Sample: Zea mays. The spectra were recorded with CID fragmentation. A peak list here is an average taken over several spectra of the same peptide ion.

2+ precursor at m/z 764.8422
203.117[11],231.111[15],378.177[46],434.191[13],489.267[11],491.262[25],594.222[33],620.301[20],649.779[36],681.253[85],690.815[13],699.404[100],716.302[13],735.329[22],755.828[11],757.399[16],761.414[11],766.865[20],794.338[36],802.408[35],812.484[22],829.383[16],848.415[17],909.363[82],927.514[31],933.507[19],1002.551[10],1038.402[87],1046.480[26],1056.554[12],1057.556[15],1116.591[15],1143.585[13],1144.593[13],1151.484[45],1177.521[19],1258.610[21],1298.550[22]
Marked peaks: 434.191 y4 | 594.222 y5 +C[Carbamidomethyl] | 681.253 y6 +S | 794.338 y7 +L | 909.363 y8 +D | 1038.402 y9 +E | 1151.484 y10 +L | 1298.550 y11 +F | 649.779 y11++ | 231.111 b2 +MV | 378.177 b3 +F | 491.262 b4 +L | 620.301 b5 +E | 735.329 b6 +D | 848.415 b7 +L | 203.117 a2 | 755.828 precursor-H2O++ | 489.267 int. VFLE
Proposed sequence: MVFLEDLSC[Carbamidomethyl]SDGR - confident, 99%
Modified residues: carbamidomethylation on C9 | Molecular formula: C63H101N17O23S2 | Theoretical neutral mass: 1527.6698 Da | Backbone bonds with an ion: 8 of 12